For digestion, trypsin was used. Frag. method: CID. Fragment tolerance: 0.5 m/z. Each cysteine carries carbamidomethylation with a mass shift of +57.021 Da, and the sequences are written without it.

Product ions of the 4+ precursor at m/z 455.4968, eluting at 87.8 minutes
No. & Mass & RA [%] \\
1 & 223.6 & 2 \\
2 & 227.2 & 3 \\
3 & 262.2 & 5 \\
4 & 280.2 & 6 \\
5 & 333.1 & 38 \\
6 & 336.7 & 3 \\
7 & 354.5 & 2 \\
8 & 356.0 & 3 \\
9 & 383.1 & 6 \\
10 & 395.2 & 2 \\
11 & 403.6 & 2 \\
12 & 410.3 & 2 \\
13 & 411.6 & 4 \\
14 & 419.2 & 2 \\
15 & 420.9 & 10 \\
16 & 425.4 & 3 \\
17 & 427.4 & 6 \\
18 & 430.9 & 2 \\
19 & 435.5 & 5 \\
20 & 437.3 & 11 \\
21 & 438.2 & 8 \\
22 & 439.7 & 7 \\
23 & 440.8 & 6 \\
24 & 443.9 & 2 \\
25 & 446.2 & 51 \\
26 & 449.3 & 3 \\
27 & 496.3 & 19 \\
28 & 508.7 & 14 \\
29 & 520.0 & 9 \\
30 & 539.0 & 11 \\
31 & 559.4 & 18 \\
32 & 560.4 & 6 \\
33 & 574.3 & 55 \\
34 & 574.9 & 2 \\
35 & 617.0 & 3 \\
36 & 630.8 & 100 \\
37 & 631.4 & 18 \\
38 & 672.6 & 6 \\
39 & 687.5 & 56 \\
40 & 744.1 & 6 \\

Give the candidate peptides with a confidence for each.
KFGVHGENFMILLASR
Confidence in the match: almost certain, 99%
Other possibilities: none found

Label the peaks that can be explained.
y2 (262.2), y4 (446.2), y4++ (223.6), y5 (559.4), y5++ (280.2), y6++ (336.7), b9++ (508.7), b10++ (574.3), b11++ (630.8), b11+++ (420.9), b12++ (687.5), b14+++ (520.0), y3 or b3 (333.1), y13+++ or b13+++ (496.3), y5 13C (560.4)

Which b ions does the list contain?
b9, b10, b11, b12 and b14.

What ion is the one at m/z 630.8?
What appears at m/z 630.8 is b11++, namely the first 11 residues (KFGVHGENFMI), charge 2+.

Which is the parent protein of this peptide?
Small ribosomal subunit protein uS4 (rpsD, A6QHQ3), residues 78 to 93.